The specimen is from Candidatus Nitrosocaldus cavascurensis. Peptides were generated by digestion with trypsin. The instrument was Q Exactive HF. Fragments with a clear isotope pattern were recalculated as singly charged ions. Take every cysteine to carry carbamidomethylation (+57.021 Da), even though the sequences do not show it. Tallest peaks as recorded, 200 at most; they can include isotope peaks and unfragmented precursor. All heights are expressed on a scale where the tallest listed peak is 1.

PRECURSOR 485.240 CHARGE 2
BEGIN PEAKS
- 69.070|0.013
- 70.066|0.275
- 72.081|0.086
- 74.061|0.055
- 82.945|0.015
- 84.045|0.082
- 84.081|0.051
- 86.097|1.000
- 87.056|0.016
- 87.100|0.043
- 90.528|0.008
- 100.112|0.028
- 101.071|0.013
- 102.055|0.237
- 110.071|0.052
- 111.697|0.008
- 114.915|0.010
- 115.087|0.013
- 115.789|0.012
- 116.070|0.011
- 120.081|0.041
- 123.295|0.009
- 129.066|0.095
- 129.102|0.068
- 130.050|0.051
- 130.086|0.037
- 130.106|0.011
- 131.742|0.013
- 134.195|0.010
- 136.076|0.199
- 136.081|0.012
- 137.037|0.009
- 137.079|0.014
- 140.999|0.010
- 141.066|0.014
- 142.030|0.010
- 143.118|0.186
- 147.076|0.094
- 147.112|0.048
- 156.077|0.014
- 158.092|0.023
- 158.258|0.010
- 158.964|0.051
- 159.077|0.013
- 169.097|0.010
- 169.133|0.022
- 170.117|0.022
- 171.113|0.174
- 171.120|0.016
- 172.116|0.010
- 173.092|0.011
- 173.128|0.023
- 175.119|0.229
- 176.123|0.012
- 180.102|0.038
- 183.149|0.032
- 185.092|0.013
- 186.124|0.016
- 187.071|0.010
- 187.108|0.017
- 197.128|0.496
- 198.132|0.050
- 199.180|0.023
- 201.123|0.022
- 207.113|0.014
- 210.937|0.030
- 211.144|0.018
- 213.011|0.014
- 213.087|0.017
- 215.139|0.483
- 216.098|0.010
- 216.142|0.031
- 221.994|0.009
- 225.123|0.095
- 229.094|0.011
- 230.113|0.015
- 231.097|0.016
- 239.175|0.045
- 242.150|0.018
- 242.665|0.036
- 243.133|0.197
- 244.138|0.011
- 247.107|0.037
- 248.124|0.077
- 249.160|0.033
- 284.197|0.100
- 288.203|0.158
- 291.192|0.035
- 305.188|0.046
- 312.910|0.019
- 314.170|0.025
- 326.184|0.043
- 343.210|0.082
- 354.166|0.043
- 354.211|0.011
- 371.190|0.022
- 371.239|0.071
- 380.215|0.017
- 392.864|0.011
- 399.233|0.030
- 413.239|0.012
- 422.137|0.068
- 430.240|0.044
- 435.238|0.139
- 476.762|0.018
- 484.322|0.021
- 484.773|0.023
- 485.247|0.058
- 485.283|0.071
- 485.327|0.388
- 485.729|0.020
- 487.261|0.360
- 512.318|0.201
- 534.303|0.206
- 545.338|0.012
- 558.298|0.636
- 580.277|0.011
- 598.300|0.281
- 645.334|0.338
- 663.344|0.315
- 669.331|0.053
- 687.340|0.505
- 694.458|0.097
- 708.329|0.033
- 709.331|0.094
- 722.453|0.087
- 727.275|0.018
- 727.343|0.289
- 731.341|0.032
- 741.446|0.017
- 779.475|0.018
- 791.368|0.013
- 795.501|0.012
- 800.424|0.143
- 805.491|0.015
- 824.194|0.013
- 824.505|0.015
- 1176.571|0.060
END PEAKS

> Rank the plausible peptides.
EIEYM(ox)LR
Match confidence: confident, 99%

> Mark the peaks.
immonium E-18 at 84.045; immonium L/I at 86.097; immonium L/I M+1 at 87.100; a(1) at 102.055; immonium Y at 136.076; immonium Y M+1 at 137.079; y(1)-17 at 158.092; y(1) at 175.119; y(1) M+1 at 176.123; a(2) at 215.139; a(2) M+1 at 216.142; b(2)-18 at 225.123; b(2) at 243.133; b(2) M+1 at 244.138; y(2) at 288.203; b(3)-18 at 354.166; y(3)-64 at 371.239; y(3) at 435.238; y(4)-64 at 534.303; y(4) at 598.300; y(5)-64 at 663.344; y(5)-18 at 709.331; y(5) at 727.343

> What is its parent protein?
Uncharacterized protein (NCAV_0277, A0A2K5APB1), residues 492 to 498.